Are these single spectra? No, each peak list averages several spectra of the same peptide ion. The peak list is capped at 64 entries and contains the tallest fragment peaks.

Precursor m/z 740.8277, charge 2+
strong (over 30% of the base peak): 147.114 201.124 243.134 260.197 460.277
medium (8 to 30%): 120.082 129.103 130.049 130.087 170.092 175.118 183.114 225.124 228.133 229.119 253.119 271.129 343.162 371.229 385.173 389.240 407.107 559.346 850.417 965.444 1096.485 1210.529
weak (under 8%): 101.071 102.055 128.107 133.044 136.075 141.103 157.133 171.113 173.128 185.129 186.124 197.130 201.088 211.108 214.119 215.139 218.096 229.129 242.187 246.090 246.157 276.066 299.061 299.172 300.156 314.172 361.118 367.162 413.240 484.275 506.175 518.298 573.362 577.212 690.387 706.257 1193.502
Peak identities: {"102.055": "Imm-E", "129.103": "y1-H2O", "130.049": "a1", "130.087": "y1-NH3", "133.044": "Imm-C(cam)", "147.114": "y1", "171.113": "internal VA", "201.088": "internal AE", "218.096": "internal NM-CO", "228.133": "internal LN", "242.187": "y2-H2O", "243.134": "a2", "246.090": "internal NM", "253.119": "b2-H2O", "260.197": "y2", "271.129": "b2", "276.066": "internal DC(cam)", "300.156": "internal VAE", "314.172": "internal AEI", "361.118": "internal NMD", "367.162": "b3-H2O", "371.229": "y3-H2O", "385.173": "b3", "389.240": "y3", "407.107": "internal MDC(cam)", "413.240": "internal VAEI", "460.277": "y4", "506.175": "internal DC(cam)MV", "559.346": "y5", "690.387": "y6", "850.417": "y7", "965.444": "y8", "1096.485": "y9", "1193.502": "y10-NH3", "1210.529": "y10"}
Proposed peptides:
- (ac)-DLNMDC(cam)MVAEIK (confidence 99%)
Mods: acetylation on the N-terminus and carbamidomethylation on C6; Elemental formula: C60H101N15O22S3; Theoretical neutral mass: 1479.6408 Da; Share of listed intensity explained: 72%; Bonds covered: 10 of 11; Stretches of unproven order: D1-L2

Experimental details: Organism: Homo sapiens. MS2 fragmentation method: HCD.